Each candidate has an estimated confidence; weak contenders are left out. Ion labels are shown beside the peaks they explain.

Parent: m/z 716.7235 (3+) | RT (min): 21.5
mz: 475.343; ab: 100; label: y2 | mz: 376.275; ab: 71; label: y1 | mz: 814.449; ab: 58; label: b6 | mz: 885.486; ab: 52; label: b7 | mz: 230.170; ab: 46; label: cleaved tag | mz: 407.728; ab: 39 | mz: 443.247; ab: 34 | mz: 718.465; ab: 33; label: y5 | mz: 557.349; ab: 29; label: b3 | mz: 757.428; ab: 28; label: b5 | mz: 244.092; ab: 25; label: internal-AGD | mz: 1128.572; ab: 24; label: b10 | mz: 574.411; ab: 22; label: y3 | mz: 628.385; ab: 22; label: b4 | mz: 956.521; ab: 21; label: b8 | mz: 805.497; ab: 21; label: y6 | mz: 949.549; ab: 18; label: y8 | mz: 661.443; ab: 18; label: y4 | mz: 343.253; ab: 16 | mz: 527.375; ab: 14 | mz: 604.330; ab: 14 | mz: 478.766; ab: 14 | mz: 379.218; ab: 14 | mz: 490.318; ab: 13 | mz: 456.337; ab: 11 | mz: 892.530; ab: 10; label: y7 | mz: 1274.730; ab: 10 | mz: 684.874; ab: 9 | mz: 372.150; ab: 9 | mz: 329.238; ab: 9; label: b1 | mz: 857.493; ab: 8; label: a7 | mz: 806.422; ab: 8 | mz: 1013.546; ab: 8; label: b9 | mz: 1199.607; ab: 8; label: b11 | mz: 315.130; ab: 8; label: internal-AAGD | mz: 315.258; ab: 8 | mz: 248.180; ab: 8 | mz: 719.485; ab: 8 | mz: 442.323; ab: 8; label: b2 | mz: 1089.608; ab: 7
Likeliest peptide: [TMT6plex]-VLDAEGAAGDAGSSGSVVK[TMT6plex]
Assignment confidence: 99%
PTMs: a TMT 6/10/11-plex tag on the N-terminus and a TMT 6/10/11-plex tag on K19
Calculated monoisotopic mass: 2147.1476 Da
Error: +0.5 ppm
Explained intensity: 73%
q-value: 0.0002
Protein match: Microtubule actin crosslinking factor 1 (MACF1, A0A8V0Z4R2)
Taxon: Gallus gallus
Residues whose order the peaks leave open: none

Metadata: Sample source (organism): Gallus gallus. The sample: strain: specific-pathogen-free chicken; material: bursa of Fabricius; fraction: 5. Digest: trypsin. Acquisition details: instrument Q Exactive Plus, fragmentation HCD.